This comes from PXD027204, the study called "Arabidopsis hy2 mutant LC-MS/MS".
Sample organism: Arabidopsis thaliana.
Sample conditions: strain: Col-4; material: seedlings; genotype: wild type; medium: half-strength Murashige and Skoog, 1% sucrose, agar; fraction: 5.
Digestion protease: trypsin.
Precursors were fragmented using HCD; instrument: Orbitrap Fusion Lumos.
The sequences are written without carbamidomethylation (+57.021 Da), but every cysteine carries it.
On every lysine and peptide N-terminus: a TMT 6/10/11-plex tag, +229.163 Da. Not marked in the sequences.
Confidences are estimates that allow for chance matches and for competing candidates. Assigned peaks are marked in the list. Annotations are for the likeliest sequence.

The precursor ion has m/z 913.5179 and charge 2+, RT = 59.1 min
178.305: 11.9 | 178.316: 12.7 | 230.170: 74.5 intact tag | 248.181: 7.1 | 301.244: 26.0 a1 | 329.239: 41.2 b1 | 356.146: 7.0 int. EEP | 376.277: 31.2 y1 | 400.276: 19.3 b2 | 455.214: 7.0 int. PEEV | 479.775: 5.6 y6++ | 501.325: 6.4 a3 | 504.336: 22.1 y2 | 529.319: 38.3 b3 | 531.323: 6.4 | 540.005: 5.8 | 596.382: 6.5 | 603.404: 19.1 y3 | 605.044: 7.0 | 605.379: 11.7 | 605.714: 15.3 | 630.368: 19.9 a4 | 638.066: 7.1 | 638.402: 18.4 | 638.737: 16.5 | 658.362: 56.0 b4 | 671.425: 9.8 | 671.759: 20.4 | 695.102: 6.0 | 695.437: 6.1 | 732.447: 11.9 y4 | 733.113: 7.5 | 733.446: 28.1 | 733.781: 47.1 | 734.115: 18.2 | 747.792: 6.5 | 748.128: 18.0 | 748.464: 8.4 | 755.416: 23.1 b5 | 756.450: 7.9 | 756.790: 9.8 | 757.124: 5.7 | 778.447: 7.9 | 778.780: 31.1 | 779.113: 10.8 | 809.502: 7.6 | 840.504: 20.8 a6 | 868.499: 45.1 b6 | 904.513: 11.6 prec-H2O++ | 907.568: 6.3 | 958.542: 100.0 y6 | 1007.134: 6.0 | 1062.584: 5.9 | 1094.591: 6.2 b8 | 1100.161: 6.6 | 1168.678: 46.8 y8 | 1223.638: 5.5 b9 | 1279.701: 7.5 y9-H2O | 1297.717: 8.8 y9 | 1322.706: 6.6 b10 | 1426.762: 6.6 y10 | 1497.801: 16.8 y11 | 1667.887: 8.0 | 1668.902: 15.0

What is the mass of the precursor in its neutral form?
1825.021 Da, found by subtracting 1.00728 from the m/z and multiplying the difference by 2.

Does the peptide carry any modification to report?
The answer is no.

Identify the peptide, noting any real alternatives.
VAEEPIPEEVQK, 0.99

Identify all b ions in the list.
b1, b2, b3, b4, b5, b6, b8, b9 and b10.

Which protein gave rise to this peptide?
Protein AUXIN RESPONSE 4 (AXR4, Q9FZ33), residues 425 to 436; number of other genes with the same peptide: 2.